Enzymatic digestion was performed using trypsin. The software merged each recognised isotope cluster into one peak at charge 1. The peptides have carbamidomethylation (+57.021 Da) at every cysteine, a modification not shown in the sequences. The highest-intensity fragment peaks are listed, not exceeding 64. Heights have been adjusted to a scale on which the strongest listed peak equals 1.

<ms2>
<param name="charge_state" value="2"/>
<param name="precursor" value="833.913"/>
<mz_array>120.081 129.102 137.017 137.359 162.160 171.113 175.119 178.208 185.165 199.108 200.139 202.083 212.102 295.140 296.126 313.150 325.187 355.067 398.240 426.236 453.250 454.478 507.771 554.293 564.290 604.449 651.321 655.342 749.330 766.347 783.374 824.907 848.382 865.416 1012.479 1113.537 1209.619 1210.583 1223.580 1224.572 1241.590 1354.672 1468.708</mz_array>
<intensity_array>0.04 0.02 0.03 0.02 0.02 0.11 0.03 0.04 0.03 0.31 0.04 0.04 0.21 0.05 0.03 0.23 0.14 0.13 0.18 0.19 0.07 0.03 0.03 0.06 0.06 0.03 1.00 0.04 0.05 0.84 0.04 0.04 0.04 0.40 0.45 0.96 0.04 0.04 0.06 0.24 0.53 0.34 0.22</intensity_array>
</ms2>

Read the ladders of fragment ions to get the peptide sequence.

Since the precursor at m/z 833.913 has charge 2+, its neutral mass is 1665.811 Da.

Series: y; read from: C-terminus; start: water plus a proton (19.018):
y1 175.119: +156.101 = R
y(n) 564.290: +389.171 = a stretch of undetermined residues
y(n) 651.321: +87.031 = S
y(n) 766.347: +115.026 = a gap consistent with D
y(n) 865.416: +99.069 = V
y(n) 1012.479: +147.063 = F
y(n) 1113.537: +101.058 = T
y(n) 1241.590: +128.053 = Q
y(n) 1354.672: +113.082 = L/I
y(n) 1468.708: +114.036 = N
The last y ion falls 198.11 short of MH+, which corresponds to perhaps P + T (order unknown)

Reading from the N-terminal end, the b series starts at a proton (1.007):
b2 199.108: +198.101 = perhaps P + T (order unknown)
b3 313.150: +114.042 = N
b4 426.236: +113.086 = L/I
b5 554.293: +128.057 = Q
b6 655.342: +101.049 = T

From these steps alone: <gap 198.101>NLQTFV<gap 115.026>S<gap 389.171>R. L stands for leucine or isoleucine, which have the same mass.

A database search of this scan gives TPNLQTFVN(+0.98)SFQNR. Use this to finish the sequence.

The gap of 198.101 is TP, calculated 198.100.
The gap of 115.026 is N(+0.98), calculated 115.027.
The gap of 389.171 is FQN, calculated 389.170.
Whole peptide: calculated 1665.811 Da, measured 1665.811.

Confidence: 0.99
Peak annotations: 120.08 imm. F | 171.11 a2 | 175.12 y1 | 199.11 b2 | 212.10 int(PN) | 295.14 b3-H2O | 296.13 b3-NH3 | 313.15 b3 | 325.19 int(PNL) | 398.24 a4 | 426.24 b4 | 554.29 b5 | 564.29 y4 | 651.32 y5 | 655.34 b6 | 749.33 y6-NH3 | 766.35 y6 | 824.91 precursor-H2O++ | 848.38 y7-NH3 | 865.42 y7 | 1012.48 y8 | 1113.54 y9 | 1223.58 y10-H2O | 1224.57 y10-NH3 | 1241.59 y10 | 1354.67 y11 | 1468.71 y12